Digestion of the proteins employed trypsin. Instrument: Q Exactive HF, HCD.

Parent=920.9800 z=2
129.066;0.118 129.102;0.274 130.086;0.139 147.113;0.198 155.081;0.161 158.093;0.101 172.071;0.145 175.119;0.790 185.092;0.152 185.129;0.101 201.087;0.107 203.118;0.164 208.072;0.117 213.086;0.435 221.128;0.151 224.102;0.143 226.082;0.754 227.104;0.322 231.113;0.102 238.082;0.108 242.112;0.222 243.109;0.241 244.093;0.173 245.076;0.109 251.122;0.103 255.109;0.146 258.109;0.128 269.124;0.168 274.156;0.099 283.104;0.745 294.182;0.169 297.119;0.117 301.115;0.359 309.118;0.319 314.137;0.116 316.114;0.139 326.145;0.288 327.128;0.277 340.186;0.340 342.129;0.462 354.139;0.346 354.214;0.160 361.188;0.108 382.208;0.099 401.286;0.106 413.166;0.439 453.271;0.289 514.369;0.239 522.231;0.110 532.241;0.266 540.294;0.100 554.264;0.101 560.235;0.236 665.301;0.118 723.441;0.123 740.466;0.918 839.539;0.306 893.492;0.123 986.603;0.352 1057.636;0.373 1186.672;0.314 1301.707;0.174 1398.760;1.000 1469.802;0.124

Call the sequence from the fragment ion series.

The uncharged mass of the precursor at m/z 920.9800 (2+) is 1839.945 Da.

The y ladder begins at 19.018 (water plus a proton) and is read from the C-terminus:
y1 175.119: +156.101 = R
y3 401.286: +226.167 = tentatively L/I + L/I
y4 514.369: +113.083 = L/I
y6 740.466: +226.097 = a gap that may be E + P (this step gives no order)
y7 839.539: +99.073 = V
y8 986.603: +147.064 = F
y9 1057.636: +71.033 = A
y10 1186.672: +129.036 = E
y11 1301.707: +115.035 = D
y12 1398.760: +97.053 = P
y13 1469.802: +71.042 = A
Last y -> MH+ (whole peptide): 371.15 = an unread stretch

b series, N-terminal end first, starting from the mass of a proton (1.007):
b2 244.093: +243.086 = a gap that may be D + Q, or E + N, or G + W (this step gives no order)
b3 301.115: +57.022 = G

Between the cleavages of b 301.115 and y 1469.802, by the precursor mass: 71.04 = A

Together the steps give {243.086}GAAPDEAFV{226.097}L{226.167}R, with each open stretch written as its mass. Any L could be I.

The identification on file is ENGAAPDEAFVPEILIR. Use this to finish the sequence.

Gap 243.086 -> EN (243.086)
Gap 226.097 -> PE (226.095)
Gap 226.167 -> LI (226.168)
Peptide mass: 1839.937 Da (calculated).

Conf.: confident
Fragment annotation: 175.119 (y1), 401.286 (y3), 514.369 (y4), 740.466 (y6), 839.539 (y7), 986.603 (y8), 1057.636 (y9), 1186.672 (y10), 1301.707 (y11), 1398.760 (y12), 1469.802 (y13), 244.093 (b2), 301.115 (b3), 158.093 (y1-NH3), 723.441 (y6-NH3), 226.082 (b2-H2O), 283.104 (b3-H2O), 354.139 (b4-H2O), 522.231 (b6-H2O), 129.066 (GA internal), 172.071 (NG internal), 185.092 (PD-CO internal), 201.087 (EA internal), 213.086 (PD internal), 227.104 (PE internal), 243.109 (NGA internal), 245.076 (DE internal), 316.114 (DEA internal), 340.186 (PEI internal), 342.129 (PDE internal), 413.166 (APDE internal), 453.271 (PEIL internal), 560.235 (PDEAF internal)